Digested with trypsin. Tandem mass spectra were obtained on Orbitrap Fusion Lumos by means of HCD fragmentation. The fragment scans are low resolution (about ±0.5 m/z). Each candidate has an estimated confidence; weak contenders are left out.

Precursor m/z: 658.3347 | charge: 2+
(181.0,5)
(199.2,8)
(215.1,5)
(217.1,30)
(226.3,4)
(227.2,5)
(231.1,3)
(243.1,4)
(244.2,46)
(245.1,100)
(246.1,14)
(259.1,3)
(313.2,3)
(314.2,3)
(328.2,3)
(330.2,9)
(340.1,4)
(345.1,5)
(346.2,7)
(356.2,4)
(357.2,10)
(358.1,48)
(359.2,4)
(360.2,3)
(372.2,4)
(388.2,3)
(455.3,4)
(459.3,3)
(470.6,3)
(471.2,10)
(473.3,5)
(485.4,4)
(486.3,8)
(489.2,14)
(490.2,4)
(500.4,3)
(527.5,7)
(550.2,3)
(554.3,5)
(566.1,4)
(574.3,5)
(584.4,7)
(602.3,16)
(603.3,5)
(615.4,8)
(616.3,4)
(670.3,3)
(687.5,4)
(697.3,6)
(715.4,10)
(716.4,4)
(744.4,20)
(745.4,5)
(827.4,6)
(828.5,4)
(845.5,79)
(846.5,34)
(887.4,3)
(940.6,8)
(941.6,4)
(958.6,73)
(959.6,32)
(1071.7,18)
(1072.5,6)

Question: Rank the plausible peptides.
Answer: DEILTEEELPK (confidence 99%)

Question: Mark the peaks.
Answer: 244.2 is y2 +PK; 357.2 is y3 +L; 486.3 is y4 +E; 615.4 is y5 +E; 744.4 is y6 +E; 845.5 is y7 +T; 958.6 is y8 +L; 1071.7 is y9 +I; 245.1 is b2 +DE; 358.1 is b3 +I; 471.2 is b4 +L; 1072.5 is b9; 827.4 is y7-H2O; 940.6 is y8-H2O; 554.3 is b5-H2O; 217.1 is a2; 330.2 is a3; 359.2 is b3 isotope; 616.3 is y5 isotope; 745.4 is y6 isotope; 846.5 is y7 isotope

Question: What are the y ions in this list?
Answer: y2, y3, y4, y5, y6, y7, y8 and y9.